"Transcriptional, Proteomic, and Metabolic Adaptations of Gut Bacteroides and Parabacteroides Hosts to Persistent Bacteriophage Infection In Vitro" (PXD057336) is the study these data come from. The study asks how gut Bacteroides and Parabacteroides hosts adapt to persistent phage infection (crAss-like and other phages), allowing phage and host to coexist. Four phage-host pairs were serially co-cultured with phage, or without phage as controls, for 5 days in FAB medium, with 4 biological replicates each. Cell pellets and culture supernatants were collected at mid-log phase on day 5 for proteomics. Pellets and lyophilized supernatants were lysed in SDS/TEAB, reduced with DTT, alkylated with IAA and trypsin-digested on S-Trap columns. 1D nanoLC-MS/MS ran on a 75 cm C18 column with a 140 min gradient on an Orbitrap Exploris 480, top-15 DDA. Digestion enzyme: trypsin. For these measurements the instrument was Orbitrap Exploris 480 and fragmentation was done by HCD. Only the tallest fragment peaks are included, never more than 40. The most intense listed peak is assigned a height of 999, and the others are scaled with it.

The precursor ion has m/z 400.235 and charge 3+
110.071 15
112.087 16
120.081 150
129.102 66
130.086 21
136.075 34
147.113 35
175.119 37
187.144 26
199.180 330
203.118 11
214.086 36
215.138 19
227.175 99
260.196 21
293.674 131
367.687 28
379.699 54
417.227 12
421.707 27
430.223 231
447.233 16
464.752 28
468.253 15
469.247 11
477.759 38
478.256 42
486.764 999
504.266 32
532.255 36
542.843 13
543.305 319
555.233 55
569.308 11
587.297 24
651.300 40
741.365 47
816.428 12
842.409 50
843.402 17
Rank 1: IILTGDRPTGR [99%]
Modifications: none | Theoretical neutral mass: 1197.6830 Da | Matched intensity: 77% | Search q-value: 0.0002 | Order not shown by the fragments: G5-D6, R7-G10
Ions assigned:
110.071 15 n/a
112.087 16 immonium R-NH3
120.081 150 n/a
129.102 66 n/a
130.086 21 n/a
136.075 34 n/a
147.113 35 n/a
175.119 37 y1
187.144 26 int. LT-CO
199.180 330 a2
203.118 11 n/a
214.086 36 n/a
215.138 19 int. LT
227.175 99 b2
260.196 21 n/a
293.674 131 y5++
367.687 28 n/a
379.699 54 y7++
417.227 12 n/a
421.707 27 y8-NH3++
430.223 231 y8++
447.233 16 n/a
464.752 28 n/a
468.253 15 n/a
469.247 11 n/a
477.759 38 y9-H2O++
478.256 42 y9-H2O++ isotope
486.764 999 y9++
504.266 32 n/a
532.255 36 n/a
542.843 13 n/a
543.305 319 y10++
555.233 55 n/a
569.308 11 y5-NH3
587.297 24 n/a
651.300 40 n/a
741.365 47 y7-NH3
816.428 12 n/a
842.409 50 y8-NH3
843.402 17 n/a